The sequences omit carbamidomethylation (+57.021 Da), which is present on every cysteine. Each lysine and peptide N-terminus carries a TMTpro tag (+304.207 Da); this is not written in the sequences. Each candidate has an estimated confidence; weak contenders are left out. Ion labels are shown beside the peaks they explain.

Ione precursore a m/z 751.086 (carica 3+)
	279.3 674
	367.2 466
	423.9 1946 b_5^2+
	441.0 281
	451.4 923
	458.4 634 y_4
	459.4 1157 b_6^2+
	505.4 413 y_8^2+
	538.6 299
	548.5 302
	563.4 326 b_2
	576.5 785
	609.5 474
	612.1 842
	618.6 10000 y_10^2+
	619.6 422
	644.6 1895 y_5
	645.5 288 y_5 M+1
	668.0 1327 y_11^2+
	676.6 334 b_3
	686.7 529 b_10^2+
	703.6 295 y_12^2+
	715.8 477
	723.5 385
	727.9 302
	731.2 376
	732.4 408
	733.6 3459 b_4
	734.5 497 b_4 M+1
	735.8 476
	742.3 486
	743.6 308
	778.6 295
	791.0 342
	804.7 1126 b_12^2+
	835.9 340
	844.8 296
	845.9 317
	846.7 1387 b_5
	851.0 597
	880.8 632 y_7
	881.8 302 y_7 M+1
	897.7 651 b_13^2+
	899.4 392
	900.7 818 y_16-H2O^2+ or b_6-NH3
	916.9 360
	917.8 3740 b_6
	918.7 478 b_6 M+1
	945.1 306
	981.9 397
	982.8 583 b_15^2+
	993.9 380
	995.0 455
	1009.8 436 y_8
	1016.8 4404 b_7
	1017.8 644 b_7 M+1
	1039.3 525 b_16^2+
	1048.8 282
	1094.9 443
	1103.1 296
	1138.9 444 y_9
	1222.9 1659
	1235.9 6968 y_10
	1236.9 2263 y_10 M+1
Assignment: EELGLAVPEEHVWGLLR
Probability: 0.99
Other possibilities: none
Formula: C97[13C]7H164N24[15N]2O29; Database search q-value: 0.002; From protein: Mitochondrial coenzyme A diphosphatase NUDT8 (NUDT8, Q8WV74); Location: 88-104; Species: Homo sapiens; Order not shown by the fragments: E1-E2, H11-V12, G14-L15

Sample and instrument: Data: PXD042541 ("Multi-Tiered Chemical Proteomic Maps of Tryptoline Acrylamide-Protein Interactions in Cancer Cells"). The origin of the sample is Homo sapiens. Conditions of this sample: strain: Ramos; material: cells. The sample was digested using trypsin. The peptide ions were fragmented by CID. Fragments were measured at unit resolution, so match them within 0.5 m/z.